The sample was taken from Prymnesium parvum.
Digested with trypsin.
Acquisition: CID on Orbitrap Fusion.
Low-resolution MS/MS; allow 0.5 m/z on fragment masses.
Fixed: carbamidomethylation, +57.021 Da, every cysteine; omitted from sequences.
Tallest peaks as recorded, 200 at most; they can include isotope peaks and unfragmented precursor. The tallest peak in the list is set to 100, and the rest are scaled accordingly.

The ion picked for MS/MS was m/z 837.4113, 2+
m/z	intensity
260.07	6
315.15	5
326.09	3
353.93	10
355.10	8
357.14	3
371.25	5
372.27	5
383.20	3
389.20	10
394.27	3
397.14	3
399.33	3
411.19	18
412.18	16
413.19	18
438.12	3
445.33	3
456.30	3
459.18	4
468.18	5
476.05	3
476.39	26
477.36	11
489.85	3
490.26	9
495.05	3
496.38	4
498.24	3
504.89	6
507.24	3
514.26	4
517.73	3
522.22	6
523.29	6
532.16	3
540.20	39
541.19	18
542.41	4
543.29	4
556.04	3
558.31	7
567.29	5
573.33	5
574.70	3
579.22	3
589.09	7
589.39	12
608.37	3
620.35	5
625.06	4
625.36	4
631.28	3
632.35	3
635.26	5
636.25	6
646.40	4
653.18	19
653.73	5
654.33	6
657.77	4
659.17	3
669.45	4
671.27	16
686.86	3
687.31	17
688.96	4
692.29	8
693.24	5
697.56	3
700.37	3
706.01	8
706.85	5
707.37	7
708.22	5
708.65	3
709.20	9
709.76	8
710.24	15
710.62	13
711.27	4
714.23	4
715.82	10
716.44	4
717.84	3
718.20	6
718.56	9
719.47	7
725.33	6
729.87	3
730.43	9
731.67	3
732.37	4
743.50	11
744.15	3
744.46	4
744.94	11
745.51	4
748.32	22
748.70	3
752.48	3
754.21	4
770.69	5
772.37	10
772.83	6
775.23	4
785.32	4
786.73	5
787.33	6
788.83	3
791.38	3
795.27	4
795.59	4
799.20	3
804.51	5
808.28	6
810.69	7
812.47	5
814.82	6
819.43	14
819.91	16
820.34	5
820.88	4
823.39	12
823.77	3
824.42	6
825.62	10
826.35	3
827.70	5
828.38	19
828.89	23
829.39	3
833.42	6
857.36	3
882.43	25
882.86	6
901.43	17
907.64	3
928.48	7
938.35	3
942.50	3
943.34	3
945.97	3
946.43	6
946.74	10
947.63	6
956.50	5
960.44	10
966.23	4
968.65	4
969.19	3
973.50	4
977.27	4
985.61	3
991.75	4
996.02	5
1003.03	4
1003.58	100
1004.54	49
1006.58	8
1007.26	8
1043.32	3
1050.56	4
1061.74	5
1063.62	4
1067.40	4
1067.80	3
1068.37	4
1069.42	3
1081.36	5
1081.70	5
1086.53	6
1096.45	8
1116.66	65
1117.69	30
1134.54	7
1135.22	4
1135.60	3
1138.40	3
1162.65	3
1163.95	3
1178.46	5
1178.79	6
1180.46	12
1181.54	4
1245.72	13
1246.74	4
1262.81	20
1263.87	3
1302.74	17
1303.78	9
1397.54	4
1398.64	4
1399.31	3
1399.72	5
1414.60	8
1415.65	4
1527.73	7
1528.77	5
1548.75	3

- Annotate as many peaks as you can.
  389.20: y3 +ELK, 476.39: y4 +S, 589.39: y5 +L, 718.56: y6 +E, 833.42: y7 +D, 1003.58: y9 +GL, 1116.66: y10 +L, 1245.72: y11 +E, 1302.74: y12 +G, 715.82: y13++ +Q, 558.31: b6, 671.27: b7 +L, 956.50: b10 +GLD, 1414.60: b14, 1527.73: b15 +L, 371.25: y3-H2O, 985.61: y9-H2O, 411.19: b5-H2O, 540.20: b6-H2O, 823.39: b9-H2O, 828.38: prec-H2O++, 477.36: y4 isotope, 1004.54: y9 isotope, 1117.69: y10 isotope, 1246.74: y11 isotope, 1303.78: y12 isotope, 1415.65: b14 isotope, 1528.77: b15 isotope

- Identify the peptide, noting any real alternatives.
  EGGQGELGLDELSELK
Assignment confidence: 99%
Other contenders: none found

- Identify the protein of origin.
  Vps53 N-terminal domain-containing protein (AB1Y20_009447, A0AB34K1H0), residues 5 to 20.

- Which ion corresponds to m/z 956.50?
  That peak, m/z 956.50, is b10: the first 10 residues (EGGQGELGLD), charge 1+.

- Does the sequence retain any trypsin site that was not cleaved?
  No missed sites.